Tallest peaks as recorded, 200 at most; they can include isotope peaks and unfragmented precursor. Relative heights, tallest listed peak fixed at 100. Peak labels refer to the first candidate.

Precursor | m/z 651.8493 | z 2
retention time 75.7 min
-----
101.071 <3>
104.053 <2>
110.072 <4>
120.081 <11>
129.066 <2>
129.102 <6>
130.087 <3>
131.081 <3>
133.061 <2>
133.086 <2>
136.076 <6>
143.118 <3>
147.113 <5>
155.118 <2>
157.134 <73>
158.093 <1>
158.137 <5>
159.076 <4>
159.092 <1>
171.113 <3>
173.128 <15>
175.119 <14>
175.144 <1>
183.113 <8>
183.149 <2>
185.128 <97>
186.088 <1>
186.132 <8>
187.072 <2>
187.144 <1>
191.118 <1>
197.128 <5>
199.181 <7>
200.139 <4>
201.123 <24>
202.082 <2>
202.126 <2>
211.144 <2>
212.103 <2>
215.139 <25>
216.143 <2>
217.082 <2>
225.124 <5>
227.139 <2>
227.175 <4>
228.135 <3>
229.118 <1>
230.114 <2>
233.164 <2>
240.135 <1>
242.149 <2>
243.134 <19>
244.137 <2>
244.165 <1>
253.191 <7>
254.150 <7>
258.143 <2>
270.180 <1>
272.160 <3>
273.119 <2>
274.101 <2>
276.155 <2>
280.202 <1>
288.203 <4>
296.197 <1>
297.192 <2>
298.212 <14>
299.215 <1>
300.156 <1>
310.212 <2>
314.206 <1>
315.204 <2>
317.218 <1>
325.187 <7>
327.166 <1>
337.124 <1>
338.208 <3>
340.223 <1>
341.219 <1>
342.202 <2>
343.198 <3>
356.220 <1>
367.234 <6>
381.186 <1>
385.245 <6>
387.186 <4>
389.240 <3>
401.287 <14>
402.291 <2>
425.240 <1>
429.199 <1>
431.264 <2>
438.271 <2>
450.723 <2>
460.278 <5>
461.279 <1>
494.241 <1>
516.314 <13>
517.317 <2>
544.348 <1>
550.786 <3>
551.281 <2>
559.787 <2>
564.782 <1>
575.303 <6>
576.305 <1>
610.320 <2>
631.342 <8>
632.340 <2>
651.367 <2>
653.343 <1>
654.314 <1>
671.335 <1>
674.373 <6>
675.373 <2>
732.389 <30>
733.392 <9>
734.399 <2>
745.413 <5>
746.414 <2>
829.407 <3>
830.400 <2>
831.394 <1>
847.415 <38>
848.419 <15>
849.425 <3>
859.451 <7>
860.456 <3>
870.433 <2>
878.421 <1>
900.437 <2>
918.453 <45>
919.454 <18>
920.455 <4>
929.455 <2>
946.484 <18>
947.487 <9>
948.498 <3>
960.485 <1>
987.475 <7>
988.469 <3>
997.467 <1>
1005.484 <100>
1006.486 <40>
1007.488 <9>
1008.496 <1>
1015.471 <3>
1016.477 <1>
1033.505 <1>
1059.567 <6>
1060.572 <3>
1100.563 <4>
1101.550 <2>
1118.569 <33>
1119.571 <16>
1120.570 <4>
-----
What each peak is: 131.081: int SA-CO, 157.134: a2, 158.093: y1-NH3, 158.137: a2 M+1, 159.076: int SA, 173.128: int LS-CO, 175.119: y1, 183.113: int LS-H2O, 185.128: b2, 186.132: b2 M+1, 187.072: int AD, 199.181: int LL-CO, 201.123: int LS, 202.126: int LS M+1, 217.082: int DT, 227.175: int LL, 229.118: int DL, 254.150: int LSA-H2O, 272.160: int LSA, 274.101: int SAD, 280.202: b3-H2O, 288.203: y2, 296.197: int LLS-H2O, 298.212: b3, 299.215: b3 M+1, 314.206: int LLS, 342.202: int DLL, 367.234: b4-H2O, 385.245: b4, 387.186: int LSAD, 401.287: y3, 402.291: y3 M+1, 438.271: b5-H2O, 450.723: y8-H2O²⁺, 494.241: y9-H2O²⁺, 516.314: y4, 517.317: y4 M+1, 550.786: y10-H2O²⁺, 559.787: y10²⁺, 631.342: y5, 632.340: y5 M+1, 732.389: y6, 733.392: y6 M+1, 734.399: y6 M+2, 829.407: y7-H2O, 847.415: y7, 848.419: y7 M+1, 849.425: y7 M+2, 900.437: y8-H2O, 918.453: y8, 919.454: y8 M+1, 920.455: y8 M+2, 987.475: y9-H2O, 1005.484: y9, 1006.486: y9 M+1, 1007.488: y9 M+2, 1008.496: y9 M+3, 1100.563: y10-H2O, 1101.550: y10-NH3, 1118.569: y10, 1119.571: y10 M+1, 1120.570: y10 M+2
Call: ALLSADTDDLLR, probability 99%
Precursor error: +1.0 ppm | Intensity explained: 71% | Backbone bonds with an ion: 10 of 11 | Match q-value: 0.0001 | Protein match: Coiled-coil protein (GL50803_00113677, A0A644F1V6) | Protein positions: 2923-2934

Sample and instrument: Organism: Giardia lamblia ATCC 50803. Protein digestion was performed with trypsin. Mass spectrometer Q Exactive Plus, fragmentation HCD.